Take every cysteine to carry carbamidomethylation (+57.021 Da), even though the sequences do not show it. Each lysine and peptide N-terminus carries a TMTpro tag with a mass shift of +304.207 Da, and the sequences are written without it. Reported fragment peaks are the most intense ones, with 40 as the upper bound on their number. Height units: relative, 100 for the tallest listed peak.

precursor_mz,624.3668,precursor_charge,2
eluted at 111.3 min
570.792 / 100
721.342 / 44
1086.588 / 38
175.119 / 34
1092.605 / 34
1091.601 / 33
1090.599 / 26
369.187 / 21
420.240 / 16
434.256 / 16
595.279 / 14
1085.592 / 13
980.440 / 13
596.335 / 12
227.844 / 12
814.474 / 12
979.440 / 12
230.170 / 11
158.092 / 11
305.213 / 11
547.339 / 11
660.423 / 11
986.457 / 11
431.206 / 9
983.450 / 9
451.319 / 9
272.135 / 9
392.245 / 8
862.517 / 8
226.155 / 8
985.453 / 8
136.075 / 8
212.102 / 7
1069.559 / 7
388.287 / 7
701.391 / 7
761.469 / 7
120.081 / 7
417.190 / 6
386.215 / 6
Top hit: EILTTPNR - 99%
Modified residues: only the fixed ones
Chemical formula: C48[13C]7H95N13[15N]2O17
Backbone bonds with an ion: 6 of 7
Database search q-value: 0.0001
Organism: Homo sapiens
Precursor neutral mass: 1246.719 Da
Order not fixed by the main ion series: P6-N7
Explained peaks: 175.119 y1, 386.215 y3, 701.391 y6, 814.474 y7, 434.256 b1, 547.339 b2, 660.423 b3, 761.469 b4, 862.517 b5, 158.092 y1-NH3, 272.135 y2-NH3, 369.187 y3-NH3, 305.213 tag ion

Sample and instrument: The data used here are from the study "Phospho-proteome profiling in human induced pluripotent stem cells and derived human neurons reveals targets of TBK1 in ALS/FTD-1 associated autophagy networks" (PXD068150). The sample comes from Homo sapiens. The sample: method: TMTpro 18-plex, Orbitrap HCD MS2. Cleavage enzyme: trypsin. Fragmentation technique: HCD.